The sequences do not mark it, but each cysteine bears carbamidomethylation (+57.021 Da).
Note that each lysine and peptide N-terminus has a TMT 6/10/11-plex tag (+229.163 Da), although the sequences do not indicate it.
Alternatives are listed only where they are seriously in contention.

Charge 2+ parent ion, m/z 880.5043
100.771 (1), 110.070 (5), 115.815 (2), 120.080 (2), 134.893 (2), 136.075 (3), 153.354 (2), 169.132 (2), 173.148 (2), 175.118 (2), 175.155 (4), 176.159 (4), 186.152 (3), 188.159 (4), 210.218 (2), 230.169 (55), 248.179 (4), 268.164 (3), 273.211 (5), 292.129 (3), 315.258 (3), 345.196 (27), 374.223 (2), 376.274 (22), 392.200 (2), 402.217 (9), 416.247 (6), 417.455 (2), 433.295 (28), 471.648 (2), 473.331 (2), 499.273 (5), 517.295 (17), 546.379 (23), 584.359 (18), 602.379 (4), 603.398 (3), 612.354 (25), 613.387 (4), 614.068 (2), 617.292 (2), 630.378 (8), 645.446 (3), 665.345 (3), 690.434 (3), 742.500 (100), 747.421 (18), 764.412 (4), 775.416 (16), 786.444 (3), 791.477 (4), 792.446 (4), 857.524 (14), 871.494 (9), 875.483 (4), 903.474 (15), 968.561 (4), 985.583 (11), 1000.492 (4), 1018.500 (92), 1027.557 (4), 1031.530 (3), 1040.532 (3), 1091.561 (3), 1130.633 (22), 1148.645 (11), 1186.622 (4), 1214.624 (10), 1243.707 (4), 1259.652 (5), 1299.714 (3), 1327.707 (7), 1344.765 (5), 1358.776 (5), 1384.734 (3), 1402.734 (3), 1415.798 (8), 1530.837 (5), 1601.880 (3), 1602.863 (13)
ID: DGPLYQDPVLGK
Estimated confidence: near certain
Alternative assignments: none found
Mods: only the fixed ones
Molecular formula: C75[13C]8H132N16[15N]2O23
Theoretical neutral mass: 1758.9922 Da
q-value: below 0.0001
Species: Felis catus
Observed mass: 1758.994 Da
Order not shown by the fragments: none
Fragment ions: y1 376.27 | y2 433.30 | y3 546.38 | y4 645.45 | y5 742.50 | y6 857.52 | y7 985.58 | y8 1148.65 | y10 1358.78 | y11 1415.80 | b1 345.20 | b2 402.22 | b3 499.27 | b4 612.35 | b5 775.42 | b6 903.47 | b7 1018.50 | b9 1214.62 | b10 1327.71 | b11 1384.73 | y7-NH3 968.56 | y8-H2O 1130.63 | b7-H2O 1000.49 | a2 374.22 | a4 584.36 | a5 747.42 | a6 875.48 | a9 1186.62 | a10 1299.71 | prec-H2O++ 871.49 | GPL internal 268.16 | YQ internal 292.13 | PLYQD internal 617.29 | immonium Y 136.08 | whole tag 230.17

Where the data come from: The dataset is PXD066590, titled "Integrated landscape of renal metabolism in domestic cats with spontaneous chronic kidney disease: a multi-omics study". This one is from Felis catus. Sample details: material: kidney cortex. Proteins were digested with trypsin. Which instrument? Orbitrap Fusion Lumos.